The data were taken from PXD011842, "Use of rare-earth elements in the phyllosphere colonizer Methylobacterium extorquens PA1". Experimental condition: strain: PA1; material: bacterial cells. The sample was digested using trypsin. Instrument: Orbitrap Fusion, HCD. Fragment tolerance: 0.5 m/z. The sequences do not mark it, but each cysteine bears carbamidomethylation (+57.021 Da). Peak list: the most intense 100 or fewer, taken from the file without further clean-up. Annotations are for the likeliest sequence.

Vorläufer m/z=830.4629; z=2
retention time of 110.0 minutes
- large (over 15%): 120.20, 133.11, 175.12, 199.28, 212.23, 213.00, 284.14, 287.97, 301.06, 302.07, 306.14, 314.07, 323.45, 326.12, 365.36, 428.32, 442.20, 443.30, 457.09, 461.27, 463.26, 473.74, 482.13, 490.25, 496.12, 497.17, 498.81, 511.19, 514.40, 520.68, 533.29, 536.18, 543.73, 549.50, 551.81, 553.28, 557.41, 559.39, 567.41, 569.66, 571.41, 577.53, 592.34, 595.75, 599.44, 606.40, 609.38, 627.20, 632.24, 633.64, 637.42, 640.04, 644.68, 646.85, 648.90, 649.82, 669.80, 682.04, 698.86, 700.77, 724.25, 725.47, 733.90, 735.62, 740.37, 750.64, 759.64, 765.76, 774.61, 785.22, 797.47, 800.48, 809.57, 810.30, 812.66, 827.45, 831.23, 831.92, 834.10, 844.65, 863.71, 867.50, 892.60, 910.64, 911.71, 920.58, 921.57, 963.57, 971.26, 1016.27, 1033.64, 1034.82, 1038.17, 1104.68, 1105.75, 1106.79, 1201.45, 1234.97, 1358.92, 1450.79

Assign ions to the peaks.
120.20: Imm-F, 175.12: y1, 306.14: y2, 326.12: b3, 490.25: y4, 609.38: b6-H2O, 627.20: b6, 637.42: y5, 725.47: y13 2+, 740.37: b7, 750.64: y6, 797.47: b8, 863.71: y7, 910.64: b9, 920.58: y8, 1033.64: y9, 1104.68: y10, 1105.75: y10 isotope

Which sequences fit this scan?
IPDTEALGIIFALMR
Assignment confidence: secure, 99%

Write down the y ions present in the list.
y1, y2, y4, y5, y6, y7, y8, y9, y10 and y13.